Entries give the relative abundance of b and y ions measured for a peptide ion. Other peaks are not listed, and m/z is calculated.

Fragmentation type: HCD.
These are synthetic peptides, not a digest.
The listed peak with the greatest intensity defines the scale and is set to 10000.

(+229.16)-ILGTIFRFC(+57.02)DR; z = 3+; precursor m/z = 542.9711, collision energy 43
1. 874.560 | 200 = b6
2. 727.492 | 1200 = b5
3. 726.897 | 1600 = b10++
4. 669.384 | 200 = b9++
5. 642.830 | 2000 = y10++
6. 614.407 | 5898 = b4
7. 597.245 | 3501 = y4
8. 589.368 | 100 = b8++
9. 586.287 | 700 = y9++
10. 557.777 | 100 = y8++
11. 515.834 | 1000 = b7++
12. 513.360 | 4500 = b3
13. 507.253 | 300 = y7++
14. 456.338 | 2400 = b2
15. 450.711 | 200 = y6++
16. 450.177 | 1200 = y3
17. 377.177 | 200 = y5++
18. 343.254 | 4299 = b1
19. 299.126 | 100 = y4++
20. 290.146 | 800 = y2
21. 175.119 | 10000 = y1

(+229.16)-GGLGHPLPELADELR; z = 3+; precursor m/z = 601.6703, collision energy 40
1. 1152.626 | 500 = y10
2. 1055.573 | 300 = y9
3. 942.489 | 5200 = y8
4. 861.514 | 100 = b7
5. 845.436 | 900 = y7
6. 748.430 | 100 = b6
7. 716.394 | 1801 = y6
8. 651.378 | 4299 = b5
9. 603.310 | 700 = y5
10. 532.273 | 400 = y4
11. 514.319 | 10000 = b4
12. 471.748 | 300 = y8++
13. 457.297 | 1801 = b3
14. 431.261 | 200 = b7++
15. 417.246 | 2100 = y3
16. 374.719 | 500 = b6++
17. 344.213 | 800 = b2
18. 326.192 | 4099 = b5++
19. 288.203 | 1899 = y2
20. 287.192 | 200 = b1
21. 175.119 | 1500 = y1

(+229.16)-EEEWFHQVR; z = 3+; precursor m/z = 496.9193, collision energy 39
1. 1130.538 | 100 = y8
2. 950.446 | 800 = b5
3. 872.453 | 400 = y6
4. 803.377 | 2600 = b4
5. 686.373 | 2900 = y5
6. 617.298 | 10000 = b3
7. 608.285 | 200 = b7++
8. 544.256 | 200 = b6++
9. 539.305 | 8701 = y4
10. 488.255 | 4700 = b2
11. 436.730 | 200 = y6++
12. 402.246 | 6499 = y3
13. 359.213 | 2200 = b1
14. 343.690 | 900 = y5++
15. 274.187 | 2300 = y2
16. 270.156 | 6499 = y4++
17. 175.119 | 3799 = y1

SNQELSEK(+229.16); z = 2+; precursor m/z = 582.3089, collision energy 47
1. 834.477 | 1200 = y5
2. 705.434 | 3999 = y4
3. 592.350 | 10000 = y3
4. 505.318 | 4199 = y2
5. 459.183 | 500 = b4
6. 376.276 | 7700 = y1
7. 330.141 | 1500 = b3
8. 202.082 | 4500 = b2

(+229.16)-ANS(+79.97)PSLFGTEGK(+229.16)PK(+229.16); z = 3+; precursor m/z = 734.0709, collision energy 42
1. 1321.788 | 400 = y8
2. 1174.720 | 800 = y7
3. 1117.698 | 300 = y6
4. 1016.650 | 400 = y5
5. 887.608 | 800 = y4
6. 809.982 | 900 = y11++
7. 717.940 | 500 = y9++
8. 661.398 | 1300 = y8++
9. 587.863 | 1100 = y7++
10. 559.353 | 400 = y6++
11. 508.829 | 700 = y5++
12. 473.328 | 10000 = y2
13. 444.308 | 2000 = y4++
14. 415.797 | 400 = y3++
15. 415.250 | 2400 = b2
16. 376.276 | 2500 = y1
17. 301.207 | 3999 = b1

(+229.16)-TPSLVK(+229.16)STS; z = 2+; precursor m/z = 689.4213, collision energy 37
1. 1047.625 | 10000 = y8
2. 950.572 | 900 = y7
3. 863.540 | 900 = y6
4. 750.456 | 1801 = y5
5. 727.455 | 1700 = b5
6. 651.387 | 3501 = y4
7. 636.900 | 1300 = b8++
8. 628.387 | 1899 = b4
9. 586.376 | 1200 = b7++
10. 542.860 | 1500 = b6++
11. 524.316 | 400 = y8++
12. 515.303 | 900 = b3
13. 331.218 | 7798 = b1

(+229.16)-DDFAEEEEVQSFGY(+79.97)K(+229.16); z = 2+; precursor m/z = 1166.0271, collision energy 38
1. 1508.659 | 300 = b11
2. 1421.627 | 1000 = b10
3. 1293.568 | 1500 = b9
4. 1266.597 | 500 = y8
5. 1194.500 | 4299 = b8
6. 1137.554 | 900 = y7
7. 1065.457 | 2700 = b7
8. 936.415 | 3501 = b6
9. 910.427 | 3101 = y5
10. 823.395 | 2100 = y4
11. 807.372 | 3501 = b5
12. 678.330 | 3601 = b4
13. 676.327 | 3999 = y3
14. 619.305 | 2600 = y2
15. 607.292 | 3501 = b3
16. 460.224 | 10000 = b2
17. 376.276 | 6802 = y1
18. 345.197 | 3899 = b1